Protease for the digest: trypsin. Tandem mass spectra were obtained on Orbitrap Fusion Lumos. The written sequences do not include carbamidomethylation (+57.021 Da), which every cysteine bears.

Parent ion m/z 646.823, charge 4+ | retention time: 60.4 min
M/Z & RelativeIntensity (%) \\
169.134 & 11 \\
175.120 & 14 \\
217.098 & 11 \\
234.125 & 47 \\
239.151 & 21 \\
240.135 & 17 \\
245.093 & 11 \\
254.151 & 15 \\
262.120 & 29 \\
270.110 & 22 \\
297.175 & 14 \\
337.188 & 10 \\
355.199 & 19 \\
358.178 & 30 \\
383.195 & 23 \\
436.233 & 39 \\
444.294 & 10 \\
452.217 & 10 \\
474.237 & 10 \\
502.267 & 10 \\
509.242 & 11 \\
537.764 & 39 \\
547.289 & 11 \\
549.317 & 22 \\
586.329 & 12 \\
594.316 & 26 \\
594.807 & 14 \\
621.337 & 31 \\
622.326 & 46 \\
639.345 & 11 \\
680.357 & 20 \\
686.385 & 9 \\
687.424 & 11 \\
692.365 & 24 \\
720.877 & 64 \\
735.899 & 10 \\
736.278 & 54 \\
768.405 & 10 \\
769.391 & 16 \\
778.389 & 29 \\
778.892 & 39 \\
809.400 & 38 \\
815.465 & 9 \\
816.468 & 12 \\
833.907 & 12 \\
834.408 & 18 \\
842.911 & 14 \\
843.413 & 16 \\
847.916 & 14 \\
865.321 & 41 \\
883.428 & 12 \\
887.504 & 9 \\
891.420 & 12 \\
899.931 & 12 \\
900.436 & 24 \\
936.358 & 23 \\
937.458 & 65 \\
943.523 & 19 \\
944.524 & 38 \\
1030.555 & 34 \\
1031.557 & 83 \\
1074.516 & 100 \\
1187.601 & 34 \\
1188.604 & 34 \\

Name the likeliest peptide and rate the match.
1. QKPDGIFNEDGPVIHQEMIGGFR - 99%

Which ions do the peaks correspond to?
175.120 y_1
239.151 b_2-H2O
240.135 b_2-NH3
254.151 internal GPV
270.110 internal PDG
337.188 b_3-NH3
383.195 internal PDGI
436.233 y_4
452.217 b_4-NH3
509.242 b_5-NH3
537.764 y_9²⁺
549.317 y_5
621.337 b_6-H2O
622.326 b_6-NH3
639.345 b_6
680.357 y_6
692.365 y_12²⁺
720.877 y_13²⁺
768.405 b_7-H2O
769.391 b_7-NH3
778.389 y_14²⁺
778.892 y_14²⁺+i
809.400 y_7
833.907 y_15-H2O²⁺
834.408 y_15-H2O²⁺+i
842.911 y_15²⁺
843.413 y_15²⁺+i
883.428 b_8-NH3
891.420 y_16-NH3²⁺
899.931 y_16²⁺
900.436 y_16²⁺+i
937.458 y_8
1074.516 y_9
1187.601 y_10
1188.604 y_10+i
Another precursor seems to contribute: NFSGAELEGLVR/2 at m/z 646.34, with b_2 262.120, y_4 444.294, y_7 815.465, y_9 943.523, y_10 1030.555